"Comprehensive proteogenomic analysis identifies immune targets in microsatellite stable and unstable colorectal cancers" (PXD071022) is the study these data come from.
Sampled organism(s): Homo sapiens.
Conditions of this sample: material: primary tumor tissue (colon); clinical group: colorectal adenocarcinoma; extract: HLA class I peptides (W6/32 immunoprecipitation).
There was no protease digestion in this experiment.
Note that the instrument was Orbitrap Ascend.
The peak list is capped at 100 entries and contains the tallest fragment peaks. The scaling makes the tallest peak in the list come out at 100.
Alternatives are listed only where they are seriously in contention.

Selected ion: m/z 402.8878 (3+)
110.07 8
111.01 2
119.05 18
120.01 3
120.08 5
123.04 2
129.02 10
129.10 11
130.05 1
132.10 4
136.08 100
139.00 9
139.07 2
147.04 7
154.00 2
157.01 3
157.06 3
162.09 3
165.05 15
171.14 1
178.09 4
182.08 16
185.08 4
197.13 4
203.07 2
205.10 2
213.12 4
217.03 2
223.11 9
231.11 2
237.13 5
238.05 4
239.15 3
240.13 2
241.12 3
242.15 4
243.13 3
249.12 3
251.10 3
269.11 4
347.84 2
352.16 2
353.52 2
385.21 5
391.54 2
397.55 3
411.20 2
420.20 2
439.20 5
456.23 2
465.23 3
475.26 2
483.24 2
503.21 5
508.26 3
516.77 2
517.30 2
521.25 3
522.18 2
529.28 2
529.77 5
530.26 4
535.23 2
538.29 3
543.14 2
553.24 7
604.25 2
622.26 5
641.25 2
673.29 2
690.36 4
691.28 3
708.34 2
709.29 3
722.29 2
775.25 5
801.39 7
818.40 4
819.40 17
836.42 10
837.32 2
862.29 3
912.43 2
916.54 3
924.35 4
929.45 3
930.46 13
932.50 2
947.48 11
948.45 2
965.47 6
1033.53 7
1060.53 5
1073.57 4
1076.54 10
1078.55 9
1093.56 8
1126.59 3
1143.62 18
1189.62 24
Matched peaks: [(132.10, "y1"), (517.30, "y4"), (475.26, "y7++"), (1078.55, "y8"), (690.36, "b5"), (819.40, "b6"), (538.29, "b8++"), (242.15, "y2-H2O"), (243.13, "y2-NH3"), (240.13, "b2-H2O"), (241.12, "b2-NH3"), (801.39, "b6-H2O"), (930.46, "b7-NH3"), (529.28, "b8-H2O++"), (529.77, "b8-NH3++"), (120.08, "imm. F")]
Matches:
- KEFEREKQL	0.99
Modified residues: none; Intensity explained: 15%; Protein: Biogenesis of lysosome-related organelles complex 1 subunit 6 (BLOC1S6, Q9UL45); Location: 156-164; Protein's organism: Homo sapiens; Measured neutral mass: 1205.642 Da; Order not shown by the fragments: F3-R5, K7-Q8